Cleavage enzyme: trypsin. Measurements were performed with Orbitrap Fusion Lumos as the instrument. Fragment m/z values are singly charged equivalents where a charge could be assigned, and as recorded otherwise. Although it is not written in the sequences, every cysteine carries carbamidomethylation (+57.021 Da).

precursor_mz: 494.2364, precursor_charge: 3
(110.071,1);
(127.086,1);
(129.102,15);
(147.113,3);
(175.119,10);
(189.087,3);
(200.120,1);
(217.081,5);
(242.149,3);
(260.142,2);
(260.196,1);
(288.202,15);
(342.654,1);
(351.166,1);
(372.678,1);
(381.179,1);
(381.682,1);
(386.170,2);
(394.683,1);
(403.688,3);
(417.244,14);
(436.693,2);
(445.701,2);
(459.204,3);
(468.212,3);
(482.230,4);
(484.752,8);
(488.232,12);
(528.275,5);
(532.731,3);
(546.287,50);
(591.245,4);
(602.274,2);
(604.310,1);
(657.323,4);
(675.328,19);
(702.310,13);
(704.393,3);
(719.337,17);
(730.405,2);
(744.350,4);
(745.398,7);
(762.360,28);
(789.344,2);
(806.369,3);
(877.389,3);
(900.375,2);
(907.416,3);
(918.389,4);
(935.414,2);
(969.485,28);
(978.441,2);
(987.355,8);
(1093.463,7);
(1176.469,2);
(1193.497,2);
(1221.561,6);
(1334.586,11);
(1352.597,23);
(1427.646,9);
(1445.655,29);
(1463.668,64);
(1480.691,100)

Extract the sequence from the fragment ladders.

The neutral mass is 1479.687 Da for the 3+ precursor at m/z 494.2364.

For the y series, read from the C-terminus and start from water plus a proton (19.018):
y1 175.119: +156.101 = R
y2 288.202: +113.083 = L/I
y3 417.244: +129.042 = E
y4 546.287: +129.043 = E
y5 675.328: +129.041 = E
y6 762.360: +87.032 = S
y7 877.389: +115.029 = D
y8 978.441: +101.052 = T
y9 1093.463: +115.022 = D
y10 1221.561: +128.098 = K
y11 1352.597: +131.036 = M
What is left from the last y ion to MH+: 128.10 = K

Starting from a proton (1.007), the b series reads from the N-terminus:
b2 260.142: +259.135 = a gap, perhaps K + M
b 604.310: +344.168 = an unread stretch
b 719.337: +115.027 = D
b 806.369: +87.032 = S
b 935.414: +129.045 = E
b 1193.497: +258.083 = a gap consistent with E + E
Interval from the last b ion to the full peptide (MH+ less H2O): 269.19 = a gap, perhaps L/I + R

Spectrum assigned to KMKDTDSEEEIR (calc. 1479.688 Da). The ladders do not distinguish L from I.

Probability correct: 0.99
Marked peaks: 175.12 (y1); 189.09 (int. DT-CO); 200.12 (y3-H2O(2+)); 217.08 (int. DT); 260.14 (b2); 288.20 (y2); 351.17 (b6-H2O(2+)); 372.68 (y6-H2O(2+)); 381.68 (y6(2+)); 394.68 (b7-H2O(2+)); 403.69 (b7(2+)); 417.24 (y3); 459.20 (b8-H2O(2+)); 468.21 (b8(2+)); 488.23 (p-H2O(3+)); 528.28 (y4-H2O); 532.73 (b9(2+)); 546.29 (y4); 602.27 (y10-H2O(2+)); 604.31 (b5); 657.32 (y5-H2O); 675.33 (y5); 702.31 (b6-NH3); 719.34 (b6); 744.35 (y6-H2O); 762.36 (y6); 789.34 (b7-NH3); 806.37 (b7); 877.39 (y7); 907.42 (a8); 918.39 (b8-NH3); 935.41 (b8); 978.44 (y8); 1093.46 (y9); 1176.47 (b10-NH3); 1193.50 (b10); 1221.56 (y10); 1334.59 (y11-H2O); 1352.60 (y11); 1480.69 (p)